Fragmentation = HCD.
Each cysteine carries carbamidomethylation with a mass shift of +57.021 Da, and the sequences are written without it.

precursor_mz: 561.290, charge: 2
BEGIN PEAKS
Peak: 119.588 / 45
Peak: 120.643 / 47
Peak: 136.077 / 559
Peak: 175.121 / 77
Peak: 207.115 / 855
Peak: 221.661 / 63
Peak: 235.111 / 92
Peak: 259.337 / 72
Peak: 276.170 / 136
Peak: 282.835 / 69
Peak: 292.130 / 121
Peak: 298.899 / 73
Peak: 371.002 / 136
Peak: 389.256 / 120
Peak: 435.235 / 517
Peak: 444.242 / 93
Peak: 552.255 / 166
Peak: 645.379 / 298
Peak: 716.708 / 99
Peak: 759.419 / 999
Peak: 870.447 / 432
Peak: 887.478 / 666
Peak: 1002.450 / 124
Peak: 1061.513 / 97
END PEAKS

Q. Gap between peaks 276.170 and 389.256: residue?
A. Gap of 113.086 observed, consistent with residue mass 113.084 for leucine or isoleucine (L/I).

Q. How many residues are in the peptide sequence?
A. The peptide has 9 residues.

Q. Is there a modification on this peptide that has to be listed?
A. None to report.

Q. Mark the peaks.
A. imm(Y) (136.08) | y1 (175.12) | a2 (207.12) | b2 (235.11) | y2 (276.17) | int(YQ) (292.13) | y3 (389.26) | y7-H2O(2+) (435.24) | y7(2+) (444.24) | y5 (645.38) | y6 (759.42) | y7-NH3 (870.45) | y7 (887.48)

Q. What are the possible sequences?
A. {"AYQNQQITR": "99%"}

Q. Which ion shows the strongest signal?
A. The ion observed at m/z 759.419 is y6. It represents the last 6 residues (NQQITR), charge 1+.

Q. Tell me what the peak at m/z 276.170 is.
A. The m/z 276.170 peak is y2, meaning the last 2 residues (TR), charge 1+.